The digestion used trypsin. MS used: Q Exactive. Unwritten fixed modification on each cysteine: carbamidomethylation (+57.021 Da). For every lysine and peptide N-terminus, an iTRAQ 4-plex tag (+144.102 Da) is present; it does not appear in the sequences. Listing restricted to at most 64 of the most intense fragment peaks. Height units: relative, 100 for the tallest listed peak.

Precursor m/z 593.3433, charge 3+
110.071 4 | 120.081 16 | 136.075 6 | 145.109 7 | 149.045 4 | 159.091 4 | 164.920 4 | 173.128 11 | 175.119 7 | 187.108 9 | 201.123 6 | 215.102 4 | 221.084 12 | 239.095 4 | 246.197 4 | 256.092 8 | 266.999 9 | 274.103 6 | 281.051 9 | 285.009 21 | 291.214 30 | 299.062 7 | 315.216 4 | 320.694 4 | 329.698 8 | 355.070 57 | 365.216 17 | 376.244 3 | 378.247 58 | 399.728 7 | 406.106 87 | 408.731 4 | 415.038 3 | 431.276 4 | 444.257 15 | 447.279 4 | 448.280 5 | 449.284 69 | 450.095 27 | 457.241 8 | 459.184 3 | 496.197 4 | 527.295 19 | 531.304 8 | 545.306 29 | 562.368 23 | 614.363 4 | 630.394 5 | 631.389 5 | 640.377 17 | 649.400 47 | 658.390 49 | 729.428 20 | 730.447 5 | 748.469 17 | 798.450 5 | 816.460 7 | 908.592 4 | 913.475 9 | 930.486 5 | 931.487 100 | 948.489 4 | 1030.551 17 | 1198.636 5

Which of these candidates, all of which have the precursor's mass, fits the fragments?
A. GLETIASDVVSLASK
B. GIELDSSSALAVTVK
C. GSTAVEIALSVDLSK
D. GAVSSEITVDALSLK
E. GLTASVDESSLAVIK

A. Matched fragment ions of the b and y series: 14 for A, 3 for B, 2 for C, 1 for D and 3 for E.

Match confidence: confident
Fragment annotation: 145.109 [intact tag]; 173.128 [internal-SL-CO]; 187.108 [internal-VS]; 201.123 [internal-SL]; 215.102 [internal-DV]; 256.092 [internal-ASD-H2O]; 274.103 [internal-ASD]; 291.214 [y1]; 315.216 [b2]; 378.247 [y2]; 431.276 [y3-H2O]; 444.257 [b3]; 449.284 [y3]; 527.295 [b4-H2O]; 545.306 [b4]; 562.368 [y4]; 630.394 [a5]; 631.389 [y5-H2O]; 640.377 [b5-H2O]; 649.400 [y5]; 658.390 [b5]; 729.428 [b6]; 748.469 [y6]; 798.450 [b7-H2O]; 816.460 [b7]; 913.475 [b8-H2O]; 931.487 [b8]; 1030.551 [b9]; 1198.636 [b11-H2O]